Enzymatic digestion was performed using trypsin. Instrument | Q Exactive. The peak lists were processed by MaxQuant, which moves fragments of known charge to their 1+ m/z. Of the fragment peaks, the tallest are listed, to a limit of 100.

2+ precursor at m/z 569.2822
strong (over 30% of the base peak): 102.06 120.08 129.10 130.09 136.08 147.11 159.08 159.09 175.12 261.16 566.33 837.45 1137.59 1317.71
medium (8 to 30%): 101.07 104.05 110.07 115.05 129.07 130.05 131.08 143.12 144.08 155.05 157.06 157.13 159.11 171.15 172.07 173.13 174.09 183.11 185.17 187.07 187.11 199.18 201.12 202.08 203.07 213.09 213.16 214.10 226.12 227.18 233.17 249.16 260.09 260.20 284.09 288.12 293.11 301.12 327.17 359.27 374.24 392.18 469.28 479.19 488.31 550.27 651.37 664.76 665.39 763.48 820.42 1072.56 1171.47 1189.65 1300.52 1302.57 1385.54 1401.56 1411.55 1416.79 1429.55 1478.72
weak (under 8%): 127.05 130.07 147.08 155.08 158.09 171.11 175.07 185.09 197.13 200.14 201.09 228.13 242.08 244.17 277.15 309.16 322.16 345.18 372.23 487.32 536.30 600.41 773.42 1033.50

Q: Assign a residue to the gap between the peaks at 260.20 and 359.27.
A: Measured gap 99.07 versus residue mass 99.07: a match to valine (V).

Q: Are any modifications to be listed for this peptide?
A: Modifications to report: none.

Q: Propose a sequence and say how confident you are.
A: NGEWYEVLK
Assignment confidence: 0.99

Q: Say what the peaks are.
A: y1-H2O (129.10), y1 (147.11), y1-NH3 (130.09), Imm-Y (136.08), Imm-E (102.06), y6 (837.45), Imm-W (159.09), b2 (172.07), y2 (260.20), b3 (301.12), y5 (651.37), internal EWY (479.19), a2 (144.08), y4 (488.31), y3 (359.27), y6-NH3 (820.42), internal YEV (392.18), b3-NH3 (284.09), b2-NH3 (155.05)

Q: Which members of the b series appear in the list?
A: b2 and b3.